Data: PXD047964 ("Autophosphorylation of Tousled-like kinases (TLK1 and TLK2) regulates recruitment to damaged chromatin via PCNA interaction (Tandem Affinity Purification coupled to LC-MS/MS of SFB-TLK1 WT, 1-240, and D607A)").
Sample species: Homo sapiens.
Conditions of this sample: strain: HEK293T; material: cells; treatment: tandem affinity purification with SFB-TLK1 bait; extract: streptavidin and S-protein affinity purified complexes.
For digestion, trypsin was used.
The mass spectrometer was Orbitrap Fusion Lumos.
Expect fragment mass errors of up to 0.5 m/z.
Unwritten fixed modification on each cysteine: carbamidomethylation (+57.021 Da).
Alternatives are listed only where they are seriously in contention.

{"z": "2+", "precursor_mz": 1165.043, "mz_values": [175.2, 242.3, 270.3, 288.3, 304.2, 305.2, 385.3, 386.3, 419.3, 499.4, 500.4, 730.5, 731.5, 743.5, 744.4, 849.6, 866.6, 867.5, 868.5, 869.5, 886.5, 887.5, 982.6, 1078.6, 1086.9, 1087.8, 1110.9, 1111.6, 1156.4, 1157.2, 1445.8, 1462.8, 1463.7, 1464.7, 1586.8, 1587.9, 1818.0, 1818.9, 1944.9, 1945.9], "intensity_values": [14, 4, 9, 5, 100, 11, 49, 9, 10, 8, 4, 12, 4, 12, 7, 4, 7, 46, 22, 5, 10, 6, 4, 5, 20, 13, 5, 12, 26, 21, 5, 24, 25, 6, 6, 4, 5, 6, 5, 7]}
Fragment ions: {"y(1)": 175.2, "y(2)": 304.2, "y(3)": 419.3, "y(6)": 730.5, "y(7)": 867.5, "y(8)": 982.6, "y(13)": 1586.8, "y(16)": 1944.9, "y(18)++": 1086.9, "b(2)": 270.3, "b(3)": 385.3, "b(4)": 499.4, "b(6)": 743.5, "b(12)": 1462.8, "b(12)-NH3": 1445.8, "a(2)": 242.3, "precursor-H2O++": 1156.4, "b(3) iso1": 386.3, "y(6) iso1": 731.5, "b(6) iso1": 744.4, "y(7) iso1": 868.5, "b(12) iso1": 1463.7, "y(13) iso1": 1587.9, "y(16) iso1": 1945.9}
Possible sequences:
1. RIN(deam)NEDNSQFKDHPTLN(deam)ER: fairly high, 95%
PTMs: deamidation on N3 and deamidation on N17; Share of listed intensity explained: 78%; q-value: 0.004; Order not fixed by the main ion series: E5-D6, N7-K11, P14-L16